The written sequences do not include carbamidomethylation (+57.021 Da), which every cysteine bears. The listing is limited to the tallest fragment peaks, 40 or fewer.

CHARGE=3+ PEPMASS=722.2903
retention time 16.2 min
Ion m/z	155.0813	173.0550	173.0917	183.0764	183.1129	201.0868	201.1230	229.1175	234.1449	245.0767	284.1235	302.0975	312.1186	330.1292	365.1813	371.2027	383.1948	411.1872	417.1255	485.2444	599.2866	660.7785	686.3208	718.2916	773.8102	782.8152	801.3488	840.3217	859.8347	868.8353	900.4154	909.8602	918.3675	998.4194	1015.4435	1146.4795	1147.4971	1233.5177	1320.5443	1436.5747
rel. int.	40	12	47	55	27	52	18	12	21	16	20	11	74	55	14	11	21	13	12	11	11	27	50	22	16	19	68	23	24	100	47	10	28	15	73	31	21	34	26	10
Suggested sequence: EAEVGDEDSSMDVDSNNHSK
P(correct): 0.99
PTMs: none | Monoisotopic mass: 2163.8498 Da | Bond coverage: 17 of 19 | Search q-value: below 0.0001 | From protein: Uncharacterized protein (NEZAVI_LOCUS7982, A0A9P0MPU9) | Location: 501-520 | Neutral mass: 2163.849 Da | Order taken from the database: E1-A2, S19-K20
Assigned peaks: 173.0550 is GD internal; 173.0917 is a2; 183.0764 is b2-18; 201.0868 is b2; 201.1230 is EV-28 internal; 229.1175 is EV internal; 234.1449 is y2; 245.0767 is DE internal; 302.0975 is GDE internal; 312.1186 is b3-18; 330.1292 is b3; 371.2027 is y3; 411.1872 is b4-18; 417.1255 is GDED internal; 485.2444 is y4; 599.2866 is y5; 660.7785 is y12(2+); 686.3208 is y6; 718.2916 is y13(2+); 773.8102 is y14-18(2+); 782.8152 is y14(2+); 801.3488 is y7; 840.3217 is y15(2+); 859.8347 is y16-18(2+); 868.8353 is y16(2+); 900.4154 is y8; 909.8602 is y17-17(2+); 918.3675 is y17(2+); 998.4194 is y9-17; 1015.4435 is y9; 1146.4795 is y10; 1233.5177 is y11; 1320.5443 is y12

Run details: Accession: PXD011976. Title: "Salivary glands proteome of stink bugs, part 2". The sample is from Nezara viridula. Conditions of this sample: material: salivary glands; sex and stage: mature female; extract: soluble protein extract, trypsin digest. The peptides result from digestion with trypsin. The instrument in this experiment was Q Exactive Plus.